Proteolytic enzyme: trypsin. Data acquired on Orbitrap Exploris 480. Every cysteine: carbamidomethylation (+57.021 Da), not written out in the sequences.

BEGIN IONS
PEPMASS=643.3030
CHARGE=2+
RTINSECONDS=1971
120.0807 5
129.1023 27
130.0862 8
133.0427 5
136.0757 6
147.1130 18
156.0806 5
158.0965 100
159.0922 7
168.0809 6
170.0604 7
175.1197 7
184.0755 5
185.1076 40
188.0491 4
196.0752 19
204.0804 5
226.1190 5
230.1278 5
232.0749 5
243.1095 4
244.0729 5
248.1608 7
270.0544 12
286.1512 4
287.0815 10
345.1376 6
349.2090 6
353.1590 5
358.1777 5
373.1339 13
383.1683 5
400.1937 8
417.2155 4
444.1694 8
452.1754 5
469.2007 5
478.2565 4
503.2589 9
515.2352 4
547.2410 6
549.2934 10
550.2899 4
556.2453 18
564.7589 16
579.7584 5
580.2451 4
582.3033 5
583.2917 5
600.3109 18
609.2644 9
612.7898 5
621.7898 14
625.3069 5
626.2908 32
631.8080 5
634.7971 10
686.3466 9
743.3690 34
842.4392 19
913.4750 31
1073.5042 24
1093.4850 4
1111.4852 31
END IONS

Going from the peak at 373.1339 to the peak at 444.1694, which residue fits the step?
That is a gap of 71.0355, so it matches alanine (A) (residue mass 71.0371).

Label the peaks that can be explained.
129.10 y1-H2O, 130.09 y1-NH3, 133.04 imm C(cam), 147.11 y1, 159.09 imm W, 185.11 a1, 248.16 y2, 345.14 a2, 349.21 y3, 373.13 b2, 444.17 b3, 469.20 b8(2+), 478.26 y4, 549.29 y5, 634.80 precursor-NH3(2+), 686.35 y6, 743.37 y7, 842.44 y8, 913.48 y9, 1073.50 y10

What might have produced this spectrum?
(+26.02)-WCAVGHAETTK
Confidence: high, 85%
Runners-up: something unlisted (very low, 15%)

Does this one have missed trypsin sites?
The peptide contains none.

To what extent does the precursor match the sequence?
Error -0.5 ppm vs. calculated m/z 643.3033.

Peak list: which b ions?
b2, b3 and b8.